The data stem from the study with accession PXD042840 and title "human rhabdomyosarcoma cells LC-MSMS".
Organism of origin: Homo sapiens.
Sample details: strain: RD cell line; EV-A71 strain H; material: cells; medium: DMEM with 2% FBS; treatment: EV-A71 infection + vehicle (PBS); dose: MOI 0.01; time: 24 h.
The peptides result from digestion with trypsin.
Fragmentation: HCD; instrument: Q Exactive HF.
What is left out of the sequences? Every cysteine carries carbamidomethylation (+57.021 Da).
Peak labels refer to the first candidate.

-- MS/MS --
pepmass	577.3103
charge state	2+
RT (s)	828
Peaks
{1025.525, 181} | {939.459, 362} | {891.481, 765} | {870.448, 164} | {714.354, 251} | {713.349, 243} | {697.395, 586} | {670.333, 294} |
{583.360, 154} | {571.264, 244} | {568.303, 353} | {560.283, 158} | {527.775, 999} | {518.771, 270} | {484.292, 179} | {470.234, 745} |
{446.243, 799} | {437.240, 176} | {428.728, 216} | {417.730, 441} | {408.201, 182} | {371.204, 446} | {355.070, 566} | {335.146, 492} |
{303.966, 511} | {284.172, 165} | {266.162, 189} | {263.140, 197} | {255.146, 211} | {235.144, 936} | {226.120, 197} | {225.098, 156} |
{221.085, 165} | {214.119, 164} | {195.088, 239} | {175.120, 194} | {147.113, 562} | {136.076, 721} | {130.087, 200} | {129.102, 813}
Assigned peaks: 147.113 -> y1 +K | 284.172 -> y2 +H | 371.204 -> y3 +S | 484.292 -> y4 +I | 583.360 -> y5 +V | 697.395 -> y6 +N | 417.730 -> y7^2+ +H | 891.481 -> y8 +G | 446.243 -> y8^2+ | 527.775 -> y9^2+ +Y | 263.140 -> b2 +VY | 571.264 -> b5 +GHN | 670.333 -> b6 +V | 870.448 -> b8 +IS | 129.102 -> y1-H2O | 130.087 -> y1-NH3 | 266.162 -> y2-H2O | 437.240 -> y8-H2O^2+ | 518.771 -> y9-H2O^2+ | 235.144 -> a2 | 568.303 -> prec-H2O^2+ | 195.088 -> int. GH | 214.119 -> int. NV | 225.098 -> int. SH | 408.201 -> int. GHNV | 136.076 -> imm. Y
Proposed peptide: VYGHNVISHK
ID confidence: 0.99
Lower-ranked matches: nothing close
Mods: none; Molecular formula: C52H80N16O14; Bonds covered: 9 of 9; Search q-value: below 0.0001; Protein: Kelch-like protein 41 (KLHL41, O60662); Order not shown by the fragments: none